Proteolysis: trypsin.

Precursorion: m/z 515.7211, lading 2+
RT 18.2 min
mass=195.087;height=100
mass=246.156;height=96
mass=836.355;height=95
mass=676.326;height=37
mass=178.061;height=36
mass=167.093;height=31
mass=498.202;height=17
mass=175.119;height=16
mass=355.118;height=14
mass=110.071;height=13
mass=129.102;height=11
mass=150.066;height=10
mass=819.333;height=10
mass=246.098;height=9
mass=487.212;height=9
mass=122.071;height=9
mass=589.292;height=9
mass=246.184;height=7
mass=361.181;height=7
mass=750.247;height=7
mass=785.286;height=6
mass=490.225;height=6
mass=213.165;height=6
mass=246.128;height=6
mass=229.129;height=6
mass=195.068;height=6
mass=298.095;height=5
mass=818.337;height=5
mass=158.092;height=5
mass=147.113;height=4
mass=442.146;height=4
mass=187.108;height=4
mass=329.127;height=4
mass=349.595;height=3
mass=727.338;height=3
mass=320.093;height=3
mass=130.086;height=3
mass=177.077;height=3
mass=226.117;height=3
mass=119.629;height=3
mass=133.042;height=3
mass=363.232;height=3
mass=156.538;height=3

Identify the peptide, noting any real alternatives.
#1 GHC[Carbamidomethyl]SVEDAR - 99%

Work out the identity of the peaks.
110.071 is immonium H; 133.042 is immonium C(cam); 158.092 is y1-NH3; 167.093 is a2; 175.119 is y1; 177.077 is b2-H2O; 187.108 is int(SV); 195.087 is b2; 229.129 is y2-NH3; 246.156 is y2; 298.095 is int(HC[Carbamidomethyl]); 355.118 is b3; 361.181 is y3; 442.146 is b4; 487.212 is y8++; 490.225 is y4; 589.292 is y5; 676.326 is y6; 785.286 is b7; 818.337 is y7-H2O; 819.333 is y7-NH3; 836.355 is y7

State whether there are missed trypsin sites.
No site was missed.